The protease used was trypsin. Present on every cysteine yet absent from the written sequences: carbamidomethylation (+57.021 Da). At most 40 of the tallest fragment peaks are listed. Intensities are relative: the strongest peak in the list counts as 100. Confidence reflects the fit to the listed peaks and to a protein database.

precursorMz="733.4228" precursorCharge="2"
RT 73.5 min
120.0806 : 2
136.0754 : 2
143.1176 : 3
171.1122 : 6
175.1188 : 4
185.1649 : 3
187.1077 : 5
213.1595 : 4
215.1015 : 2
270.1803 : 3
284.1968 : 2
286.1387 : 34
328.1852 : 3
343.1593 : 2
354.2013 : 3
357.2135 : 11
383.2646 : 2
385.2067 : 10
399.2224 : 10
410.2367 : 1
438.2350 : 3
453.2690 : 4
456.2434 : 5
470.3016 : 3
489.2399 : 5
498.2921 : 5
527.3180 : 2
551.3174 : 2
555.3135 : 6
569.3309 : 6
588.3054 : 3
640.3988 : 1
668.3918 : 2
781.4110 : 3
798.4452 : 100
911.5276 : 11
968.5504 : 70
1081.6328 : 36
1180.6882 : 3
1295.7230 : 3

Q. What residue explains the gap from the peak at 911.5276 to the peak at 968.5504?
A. They sit 57.0228 apart, and that matches glycine (G) (residue mass 57.0215).

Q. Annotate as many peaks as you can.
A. 175.12 [y1 +R]; 489.24 [y4 +ANE]; 588.31 [y5 +V]; 798.45 [y7 +PL]; 911.53 [y8 +L]; 968.55 [y9 +G]; 1081.63 [y10 +L]; 1295.72 [y12 +DV]; 171.11 [b2 +VA]; 286.14 [b3 +D]; 385.21 [b4 +V]; 498.29 [b5 +L]; 555.31 [b6 +G]; 668.39 [b7 +L]; 781.41 [y7-NH3]; 143.12 [a2]; 357.21 [a4]; 527.32 [a6]; 640.40 [a7]; 185.16 [int. VL-CO]; 187.11 [int. DV-CO]; 213.16 [int. VL]; 215.10 [int. DV]; 270.18 [int. VLG]; 284.20 [int. LGL]; 328.19 [int. DVL]; 383.26 [int. VLGL]; 399.22 [int. ADVL]

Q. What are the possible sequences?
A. VADVLGLPLVANER
Certainty: secure, 99%

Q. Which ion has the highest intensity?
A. m/z 798.4452 is identified as y7, representing the last 7 residues (PLVANER), charge 1+.

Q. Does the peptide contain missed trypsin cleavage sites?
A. No.

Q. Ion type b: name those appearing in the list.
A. b2, b3, b4, b5, b6 and b7.